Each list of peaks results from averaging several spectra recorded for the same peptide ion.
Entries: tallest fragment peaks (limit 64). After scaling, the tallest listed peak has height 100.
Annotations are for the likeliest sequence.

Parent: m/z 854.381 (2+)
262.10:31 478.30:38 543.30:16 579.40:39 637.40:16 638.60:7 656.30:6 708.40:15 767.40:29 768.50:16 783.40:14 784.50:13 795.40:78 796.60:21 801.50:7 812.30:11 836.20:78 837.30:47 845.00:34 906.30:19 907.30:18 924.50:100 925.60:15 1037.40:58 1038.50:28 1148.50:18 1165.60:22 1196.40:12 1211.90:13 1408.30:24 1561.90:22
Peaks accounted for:
- y2 +DK, 262.10
- y4 +SE, 478.30
- y5 +T, 579.40
- y6 +E, 708.40
- y7 +S, 795.40
- y8 +E, 924.50
- y9 +I, 1037.40
- y10 +Q, 1165.60
- b5, 543.30
- b7 +QI, 784.50
- b14, 1561.90
- y10-NH3, 1148.50
- b7-NH3, 767.40
- precursor-H2O^2+, 845.00
- b7-NH3 isotope, 768.50
- y7 isotope, 796.60
- y8 isotope, 925.60
- y9 isotope, 1038.50
First choice: IGENEQIESETSEDK (0.99)
Mods: none | Formula: C68H110N18O33 | Monoisotopic mass: 1706.7483 Da | Bond coverage: 9 of 14 | From protein: Peptidyl-prolyl cis-trans isomerase cyp6 (cyp6, Q9UUE4) | Position in protein: 198-212 | Taxon: Schizosaccharomyces pombe

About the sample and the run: This sample is of Schizosaccharomyces pombe origin. MS/MS fragmentation: CID. The fragment scans are low resolution (about ±0.5 m/z).